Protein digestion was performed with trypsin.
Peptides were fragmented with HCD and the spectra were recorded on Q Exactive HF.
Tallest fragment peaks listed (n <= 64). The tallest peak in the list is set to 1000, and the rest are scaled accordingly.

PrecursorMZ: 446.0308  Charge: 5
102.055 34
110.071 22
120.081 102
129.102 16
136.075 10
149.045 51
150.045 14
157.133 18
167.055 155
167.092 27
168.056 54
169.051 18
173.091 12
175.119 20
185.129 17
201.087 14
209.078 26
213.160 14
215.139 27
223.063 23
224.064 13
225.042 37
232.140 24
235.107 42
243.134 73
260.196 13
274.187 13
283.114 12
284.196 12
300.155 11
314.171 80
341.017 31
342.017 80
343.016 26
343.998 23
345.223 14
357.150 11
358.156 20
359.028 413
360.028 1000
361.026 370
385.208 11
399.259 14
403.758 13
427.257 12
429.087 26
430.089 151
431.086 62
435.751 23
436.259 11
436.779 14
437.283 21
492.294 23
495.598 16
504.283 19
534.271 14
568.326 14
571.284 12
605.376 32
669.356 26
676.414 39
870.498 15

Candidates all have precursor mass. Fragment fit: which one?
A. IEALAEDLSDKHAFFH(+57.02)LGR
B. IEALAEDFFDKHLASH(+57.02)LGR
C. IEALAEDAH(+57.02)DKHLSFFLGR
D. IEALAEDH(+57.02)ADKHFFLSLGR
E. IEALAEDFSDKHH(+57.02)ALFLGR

E - IEALAEDFSDKHH(+57.02)ALFLGR.

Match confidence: 0.90
Explained peaks: 120.08: F immonium; 314.17: b3; 243.13: b2; 676.41: y6; 102.06: E immonium; 605.38: y5; 215.14: a2; 669.36: y11++; 232.14: y2; 435.75: y7++; 492.29: y4; 110.07: H immonium; 175.12: y1; 504.28: y8++; 495.60: y12+++; 870.50: y7; 345.22: y3; 399.26: a4; 568.33: y9++; 427.26: b4